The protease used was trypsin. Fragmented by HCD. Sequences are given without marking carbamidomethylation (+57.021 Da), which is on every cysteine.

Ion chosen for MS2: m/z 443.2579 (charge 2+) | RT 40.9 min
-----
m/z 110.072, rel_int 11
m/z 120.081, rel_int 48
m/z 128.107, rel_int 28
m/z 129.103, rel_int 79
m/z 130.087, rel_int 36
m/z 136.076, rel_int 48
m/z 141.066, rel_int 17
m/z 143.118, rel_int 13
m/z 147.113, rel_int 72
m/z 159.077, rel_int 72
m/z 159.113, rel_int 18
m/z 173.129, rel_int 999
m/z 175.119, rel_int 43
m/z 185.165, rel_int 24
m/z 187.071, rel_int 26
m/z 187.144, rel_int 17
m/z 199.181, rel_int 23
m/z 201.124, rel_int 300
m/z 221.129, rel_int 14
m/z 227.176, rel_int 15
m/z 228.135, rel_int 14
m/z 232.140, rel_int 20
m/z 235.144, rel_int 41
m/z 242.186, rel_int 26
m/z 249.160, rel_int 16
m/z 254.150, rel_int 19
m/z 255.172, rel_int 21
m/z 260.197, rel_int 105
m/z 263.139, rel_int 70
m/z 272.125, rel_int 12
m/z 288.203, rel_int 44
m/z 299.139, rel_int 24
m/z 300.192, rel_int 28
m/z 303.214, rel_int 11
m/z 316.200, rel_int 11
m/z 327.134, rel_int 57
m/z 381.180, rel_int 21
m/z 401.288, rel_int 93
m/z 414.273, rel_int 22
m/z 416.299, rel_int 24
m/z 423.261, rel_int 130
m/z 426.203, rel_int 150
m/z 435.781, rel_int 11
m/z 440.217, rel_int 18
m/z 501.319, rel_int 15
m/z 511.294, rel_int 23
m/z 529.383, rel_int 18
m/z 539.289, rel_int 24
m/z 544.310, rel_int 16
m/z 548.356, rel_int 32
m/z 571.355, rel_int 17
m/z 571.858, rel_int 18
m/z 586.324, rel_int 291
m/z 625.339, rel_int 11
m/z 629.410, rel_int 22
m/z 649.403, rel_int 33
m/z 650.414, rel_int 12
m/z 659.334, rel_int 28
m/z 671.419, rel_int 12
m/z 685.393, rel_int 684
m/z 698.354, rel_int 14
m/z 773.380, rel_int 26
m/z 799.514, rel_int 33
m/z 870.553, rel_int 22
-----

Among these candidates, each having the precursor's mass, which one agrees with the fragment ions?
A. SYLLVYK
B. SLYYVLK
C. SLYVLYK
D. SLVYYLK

D, namely SLVYYLK. Matches among the b and y ions: 1 for A, 4 for B, 4 for C and 7 for D.

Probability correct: 0.98
Assignments: 129.103 y1-H2O+; 130.087 y1-NH3+; 136.076 immonium Y; 147.113 y1+; 173.129 a2+; 201.124 b2+; 235.144 VY-CO internal; 242.186 y2-H2O+; 260.197 y2+; 263.139 VY internal; 299.139 YY-CO internal; 300.192 b3+; 327.134 YY internal; 423.261 y3+; 426.203 VYY internal; 440.217 YYL internal; 539.289 LVYY internal; 586.324 y4+; 685.393 y5+